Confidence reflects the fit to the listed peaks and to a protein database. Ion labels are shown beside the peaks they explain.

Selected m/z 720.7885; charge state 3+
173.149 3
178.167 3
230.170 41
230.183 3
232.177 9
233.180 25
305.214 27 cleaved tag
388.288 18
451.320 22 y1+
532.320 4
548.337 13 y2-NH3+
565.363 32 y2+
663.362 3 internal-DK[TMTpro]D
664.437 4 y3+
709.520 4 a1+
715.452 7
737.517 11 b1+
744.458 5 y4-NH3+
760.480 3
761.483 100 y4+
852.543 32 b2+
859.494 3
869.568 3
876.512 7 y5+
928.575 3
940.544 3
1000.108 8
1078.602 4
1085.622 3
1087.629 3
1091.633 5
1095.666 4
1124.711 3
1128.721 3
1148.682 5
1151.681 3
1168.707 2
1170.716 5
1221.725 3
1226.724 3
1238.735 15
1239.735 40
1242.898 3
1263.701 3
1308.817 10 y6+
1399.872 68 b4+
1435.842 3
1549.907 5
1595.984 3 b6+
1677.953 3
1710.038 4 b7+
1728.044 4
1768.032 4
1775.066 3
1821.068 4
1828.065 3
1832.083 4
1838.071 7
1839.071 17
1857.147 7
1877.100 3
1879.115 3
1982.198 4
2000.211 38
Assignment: [TMTpro]-K[TMTpro]DK[TMTpro]DPVNK[TMTpro]
Confidence: 99%
Modifications: a TMTpro tag on the N-terminus, a TMTpro tag on K1, a TMTpro tag on K3 and a TMTpro tag on K8; Chemical formula: C72[13C]28H170N16[15N]8O26; Mass error: +0.8 ppm; Explained intensity: 49%; Bonds covered: 7 of 7; Residues the ladder does not order: none

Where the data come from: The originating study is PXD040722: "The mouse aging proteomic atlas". Source species: Mus musculus. Experimental condition: strain: C57BL/6J; genotype: wild type; mixed in run: ages 6, 15, 24 and 30 months. enzyme=trypsin. MS/MS acquired on Orbitrap Fusion Lumos.